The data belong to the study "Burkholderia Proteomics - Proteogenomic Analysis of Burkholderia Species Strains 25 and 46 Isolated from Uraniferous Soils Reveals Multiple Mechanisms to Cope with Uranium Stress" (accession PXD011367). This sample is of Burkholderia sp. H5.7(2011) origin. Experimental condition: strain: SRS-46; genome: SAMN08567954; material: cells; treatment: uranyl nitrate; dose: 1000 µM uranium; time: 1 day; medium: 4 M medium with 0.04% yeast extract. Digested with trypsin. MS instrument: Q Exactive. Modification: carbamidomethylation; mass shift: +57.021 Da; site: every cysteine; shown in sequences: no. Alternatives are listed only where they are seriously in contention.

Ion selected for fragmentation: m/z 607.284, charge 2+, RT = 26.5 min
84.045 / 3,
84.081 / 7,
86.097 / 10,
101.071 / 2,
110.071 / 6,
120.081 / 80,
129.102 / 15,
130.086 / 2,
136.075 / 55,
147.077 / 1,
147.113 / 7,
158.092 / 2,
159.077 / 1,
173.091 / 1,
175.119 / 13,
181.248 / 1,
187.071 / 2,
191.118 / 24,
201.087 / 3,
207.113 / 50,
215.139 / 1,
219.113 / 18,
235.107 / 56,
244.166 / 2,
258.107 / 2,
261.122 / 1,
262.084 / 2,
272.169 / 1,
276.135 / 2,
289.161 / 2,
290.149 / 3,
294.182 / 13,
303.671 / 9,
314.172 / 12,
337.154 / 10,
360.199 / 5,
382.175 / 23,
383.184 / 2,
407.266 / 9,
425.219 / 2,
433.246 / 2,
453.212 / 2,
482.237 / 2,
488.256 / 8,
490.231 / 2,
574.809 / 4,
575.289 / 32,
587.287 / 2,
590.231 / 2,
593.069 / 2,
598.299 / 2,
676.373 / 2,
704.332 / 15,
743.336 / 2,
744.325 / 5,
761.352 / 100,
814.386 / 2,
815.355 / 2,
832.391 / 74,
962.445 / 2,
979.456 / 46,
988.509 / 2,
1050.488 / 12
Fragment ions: 175.119: y1 +R, 289.161: y2 +N, 360.199: y3 +A, 488.256: y4 +Q, 575.289: y5 +S, 704.332: y6 +E, 761.352: y7 +G, 832.391: y8 +A, 979.456: y9 +F, 490.231: y9^2+, 1050.488: y10 +A, 235.107: b2 +YA, 382.175: b3 +F, 453.212: b4 +A, 158.092: y1-NH3, 743.336: y7-H2O, 744.325: y7-NH3, 814.386: y8-H2O, 815.355: y8-NH3, 207.113: a2, 425.219: a4, 159.077: int GE-CO, 187.071: int GE, 191.118: int AF-CO, 219.113: int AF, 258.107: int AGE, 276.135: int FAG, 290.149: int AFA, 84.045: imm. E-H2O, 101.071: imm. Q, 120.081: imm. F, 136.075: imm. Y
Proposed sequence: YAFAGESQANR (99%)
Mods: none | Formula: C52H76N16O18 | Share of listed intensity explained: 83% | Bonds covered: 10 of 10 | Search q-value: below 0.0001 | Protein match: Rubrerythrin (BGV66_16430, A0A108NGF1) | Position in protein: 15-25 | Stretches of unproven order: none